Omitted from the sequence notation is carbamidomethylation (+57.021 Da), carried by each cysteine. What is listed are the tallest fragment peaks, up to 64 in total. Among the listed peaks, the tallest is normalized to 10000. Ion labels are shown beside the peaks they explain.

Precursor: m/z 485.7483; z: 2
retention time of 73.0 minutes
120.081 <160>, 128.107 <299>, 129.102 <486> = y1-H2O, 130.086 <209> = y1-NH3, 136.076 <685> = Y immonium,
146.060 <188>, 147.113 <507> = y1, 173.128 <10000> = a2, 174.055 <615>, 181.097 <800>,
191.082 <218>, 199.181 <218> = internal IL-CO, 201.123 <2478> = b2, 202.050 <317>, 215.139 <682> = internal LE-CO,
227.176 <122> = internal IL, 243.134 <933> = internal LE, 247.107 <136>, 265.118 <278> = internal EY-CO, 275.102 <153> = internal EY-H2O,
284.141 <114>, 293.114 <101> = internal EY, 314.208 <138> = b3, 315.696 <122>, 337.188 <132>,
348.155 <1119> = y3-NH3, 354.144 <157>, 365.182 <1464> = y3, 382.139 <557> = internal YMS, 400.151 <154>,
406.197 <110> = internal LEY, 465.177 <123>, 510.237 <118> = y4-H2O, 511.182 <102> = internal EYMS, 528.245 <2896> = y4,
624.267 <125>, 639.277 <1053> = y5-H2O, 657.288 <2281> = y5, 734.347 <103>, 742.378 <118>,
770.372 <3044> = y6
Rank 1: SILEYMSK
Confidence in the match: 99%
Runners-up: none close
Calculated mass: 969.4841 Da | Share of listed intensity explained: 88% | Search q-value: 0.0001

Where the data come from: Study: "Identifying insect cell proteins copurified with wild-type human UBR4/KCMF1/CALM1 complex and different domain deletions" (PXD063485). Source species: Trichoplusia ni. Recorded for this sample: strain: High Five cells; material: purified recombinant human UBR4/KCMF1/CALM1 complex with copurified insect proteins; extract: HisTrap affinity and size-exclusion purification. Proteins were cut into peptides with trypsin. Spectra were acquired by HCD fragmentation; the instrument was Orbitrap Exploris 480.